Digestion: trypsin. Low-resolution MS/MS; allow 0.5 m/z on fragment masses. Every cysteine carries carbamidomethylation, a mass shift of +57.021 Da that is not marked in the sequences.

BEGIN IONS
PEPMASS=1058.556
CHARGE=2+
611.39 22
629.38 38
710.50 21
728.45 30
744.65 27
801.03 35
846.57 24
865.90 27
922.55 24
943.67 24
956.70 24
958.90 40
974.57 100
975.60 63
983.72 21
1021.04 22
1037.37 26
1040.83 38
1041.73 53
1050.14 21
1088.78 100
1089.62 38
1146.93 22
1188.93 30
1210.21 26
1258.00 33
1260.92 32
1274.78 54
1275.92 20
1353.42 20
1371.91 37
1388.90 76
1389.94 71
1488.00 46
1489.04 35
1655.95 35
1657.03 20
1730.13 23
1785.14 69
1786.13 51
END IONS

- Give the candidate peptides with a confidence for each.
  - SGEIELVNSVNPFRIEGQK, 0.99

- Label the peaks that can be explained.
  y8	974.57
y9	1088.78
y11	1274.78
y12	1388.90
y13	1488.00
y13(2+)	744.65
y14(2+)	801.03
y15	1730.13
y15(2+)	865.90
b6	629.38
b7	728.45
b15	1655.95
b16	1785.14
y8-H2O	956.70
b6-H2O	611.39
b7-H2O	710.50
y8+i	975.60
y9+i	1089.62
y11+i	1275.92
y12+i	1389.94
y13+i	1489.04
b15+i	1657.03
b16+i	1786.13